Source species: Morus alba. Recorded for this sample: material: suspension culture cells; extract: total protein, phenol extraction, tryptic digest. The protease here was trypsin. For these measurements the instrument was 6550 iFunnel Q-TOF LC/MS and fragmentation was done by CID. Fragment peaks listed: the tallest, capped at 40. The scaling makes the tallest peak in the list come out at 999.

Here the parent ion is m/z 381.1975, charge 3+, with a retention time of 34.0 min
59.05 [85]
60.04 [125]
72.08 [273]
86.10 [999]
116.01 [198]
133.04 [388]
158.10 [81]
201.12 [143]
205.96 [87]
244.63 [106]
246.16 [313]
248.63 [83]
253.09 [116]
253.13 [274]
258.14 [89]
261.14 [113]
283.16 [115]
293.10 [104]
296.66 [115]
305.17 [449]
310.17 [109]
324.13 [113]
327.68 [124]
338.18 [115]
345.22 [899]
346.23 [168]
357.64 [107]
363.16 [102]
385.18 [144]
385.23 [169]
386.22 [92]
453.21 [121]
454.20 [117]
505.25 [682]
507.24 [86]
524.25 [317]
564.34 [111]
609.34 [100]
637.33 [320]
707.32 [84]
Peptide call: SIHDALC[+57.0215]VAR
Posterior probability: 0.99
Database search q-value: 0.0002; Order not shown by the fragments: S1-I2, A9-R10
Labelled peaks:
Imm-V: 72.08
Imm-L/I: 86.10
Imm-C(cam): 133.04
b2: 201.12
y2: 246.16
internal-HD: 253.09
y4 2+: 253.13
b6-H2O 2+: 310.17
internal-HDA: 324.13
b3: 338.18
y3: 345.22
b4: 453.21
y4: 505.25
b5: 524.25
b6: 637.33